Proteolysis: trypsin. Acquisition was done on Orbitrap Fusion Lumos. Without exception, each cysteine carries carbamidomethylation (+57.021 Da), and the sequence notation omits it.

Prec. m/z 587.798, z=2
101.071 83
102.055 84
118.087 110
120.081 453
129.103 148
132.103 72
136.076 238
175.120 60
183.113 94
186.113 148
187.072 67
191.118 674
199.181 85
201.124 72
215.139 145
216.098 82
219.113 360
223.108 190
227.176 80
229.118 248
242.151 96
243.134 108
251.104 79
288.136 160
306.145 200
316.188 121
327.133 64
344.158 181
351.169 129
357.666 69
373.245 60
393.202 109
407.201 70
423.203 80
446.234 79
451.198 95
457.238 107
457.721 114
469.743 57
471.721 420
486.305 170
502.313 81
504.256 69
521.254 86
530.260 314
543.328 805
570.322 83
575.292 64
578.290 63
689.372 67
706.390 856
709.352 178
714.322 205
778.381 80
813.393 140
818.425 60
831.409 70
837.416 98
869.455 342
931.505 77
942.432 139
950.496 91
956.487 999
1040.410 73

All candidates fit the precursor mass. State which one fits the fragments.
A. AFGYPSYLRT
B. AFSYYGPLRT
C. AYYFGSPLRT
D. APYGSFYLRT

The answer is B, AFSYYGPLRT. b and y ions matched in the spectrum: 2 for A, 7 for B, 1 for C and 0 for D.

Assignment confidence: confident
Ion assignments:
y4 486.31
y5 543.33
y6 706.39
y7 869.46
y8 956.49
b2 219.11
b3 306.15
y1-H2O 102.06
y8-H2O(2+) 469.74
b3-H2O 288.14
b4-H2O 451.20
a2 191.12
int(SY-CO) 223.11
int(SY) 251.10
int(YY) 327.13
immonium F 120.08
immonium Y 136.08